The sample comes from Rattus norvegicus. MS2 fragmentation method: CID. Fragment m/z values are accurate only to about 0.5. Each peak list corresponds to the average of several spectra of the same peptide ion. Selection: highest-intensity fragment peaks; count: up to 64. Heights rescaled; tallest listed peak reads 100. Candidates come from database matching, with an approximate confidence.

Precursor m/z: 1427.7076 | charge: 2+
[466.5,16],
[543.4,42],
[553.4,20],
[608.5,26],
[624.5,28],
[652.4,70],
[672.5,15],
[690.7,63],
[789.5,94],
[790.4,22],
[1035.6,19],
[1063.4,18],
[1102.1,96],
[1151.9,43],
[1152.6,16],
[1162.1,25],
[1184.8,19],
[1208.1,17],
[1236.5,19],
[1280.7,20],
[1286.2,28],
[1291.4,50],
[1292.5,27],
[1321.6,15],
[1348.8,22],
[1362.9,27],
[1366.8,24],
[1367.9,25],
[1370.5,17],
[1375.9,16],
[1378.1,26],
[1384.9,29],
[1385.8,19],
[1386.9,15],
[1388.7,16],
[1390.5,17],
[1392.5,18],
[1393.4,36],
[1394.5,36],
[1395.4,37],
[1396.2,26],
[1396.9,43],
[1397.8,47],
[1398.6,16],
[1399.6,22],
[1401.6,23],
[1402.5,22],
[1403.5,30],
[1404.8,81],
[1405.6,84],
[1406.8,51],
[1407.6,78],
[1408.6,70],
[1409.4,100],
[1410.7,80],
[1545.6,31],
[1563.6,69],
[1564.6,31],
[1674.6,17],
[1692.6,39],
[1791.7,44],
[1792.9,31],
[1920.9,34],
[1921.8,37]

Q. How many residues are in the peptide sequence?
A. The peptide is 26 residues long.

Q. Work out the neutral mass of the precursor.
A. 2853.401 Da, where the mass equals 2 times (m/z − 1.00728).

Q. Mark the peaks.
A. 543.4 [y5]; 553.4 [b5]; 624.5 [a6]; 652.4 [b6]; 672.5 [y6-H2O]; 789.5 [y7]; 790.4 [y7+i]; 1035.6 [y9 or a10]; 1063.4 [b10]; 1102.1 [y20^2]; 1151.9 [y21^2]; 1208.1 [y22^2]; 1236.5 [y11]; 1286.2 [y24^2]; 1563.6 [y14]; 1564.6 [y14+i]; 1692.6 [y15]; 1791.7 [y16]; 1920.9 [y17]; 1921.8 [y17+i]

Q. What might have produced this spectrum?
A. WPGVIVPGQEVEEPTSNMDVFPTVAR 99%

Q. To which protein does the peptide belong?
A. Steryl-sulfatase (Sts, P15589), residues 383 to 408.

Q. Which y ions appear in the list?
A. y5, y7, y11, y14, y15, y16, y17, y20, y21, y22 and y24.

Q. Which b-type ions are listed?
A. b5, b6 and b10.